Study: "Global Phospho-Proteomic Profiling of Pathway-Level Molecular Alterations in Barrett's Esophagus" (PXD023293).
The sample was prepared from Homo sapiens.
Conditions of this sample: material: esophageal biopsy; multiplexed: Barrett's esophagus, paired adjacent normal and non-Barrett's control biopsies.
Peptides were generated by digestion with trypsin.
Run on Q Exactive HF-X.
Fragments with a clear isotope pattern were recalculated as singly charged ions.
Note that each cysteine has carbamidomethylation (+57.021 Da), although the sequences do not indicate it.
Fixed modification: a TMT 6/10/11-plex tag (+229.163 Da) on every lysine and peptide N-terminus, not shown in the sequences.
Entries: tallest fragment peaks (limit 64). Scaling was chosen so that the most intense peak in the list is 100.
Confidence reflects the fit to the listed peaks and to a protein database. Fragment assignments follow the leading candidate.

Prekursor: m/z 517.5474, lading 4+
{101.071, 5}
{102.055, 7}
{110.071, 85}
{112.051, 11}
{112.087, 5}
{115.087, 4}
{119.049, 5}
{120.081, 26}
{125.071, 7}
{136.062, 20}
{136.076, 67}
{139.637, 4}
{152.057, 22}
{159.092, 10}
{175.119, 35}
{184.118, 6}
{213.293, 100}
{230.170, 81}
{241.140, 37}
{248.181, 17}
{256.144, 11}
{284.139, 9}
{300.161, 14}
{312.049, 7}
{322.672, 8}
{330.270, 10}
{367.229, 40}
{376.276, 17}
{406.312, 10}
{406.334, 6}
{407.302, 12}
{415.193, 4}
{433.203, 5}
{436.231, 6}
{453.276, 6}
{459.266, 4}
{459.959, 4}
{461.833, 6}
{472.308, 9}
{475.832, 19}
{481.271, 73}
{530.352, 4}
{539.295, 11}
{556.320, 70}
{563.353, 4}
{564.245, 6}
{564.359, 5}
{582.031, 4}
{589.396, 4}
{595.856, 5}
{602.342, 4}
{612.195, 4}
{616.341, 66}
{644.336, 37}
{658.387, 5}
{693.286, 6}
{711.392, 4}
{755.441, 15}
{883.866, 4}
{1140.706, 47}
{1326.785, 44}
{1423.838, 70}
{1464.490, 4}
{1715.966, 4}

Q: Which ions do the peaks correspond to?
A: y1 +R = 175.119; y4 +ANV = 459.266; y5 +P = 556.320; y8 +NKL = 1140.706; y9 +W = 1326.785; y10 +P = 1423.838; b1 +H = 367.229; b1++ = 184.118; b2 +N = 481.271; b2++ = 241.140; b3 +Y = 644.336; b3++ = 322.672; y5-NH3 = 539.295; a2 = 453.276; a3 = 616.341; internal PW-CO = 256.144; internal PW = 284.139; internal NK = 472.308; internal WNK = 658.387; internal PWNK = 755.441; imm H = 110.071; imm R-NH3 = 112.087; imm Y = 136.076; imm W = 159.092; cleaved tag = 230.170

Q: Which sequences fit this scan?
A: HNYPWNKLPANVR (confident)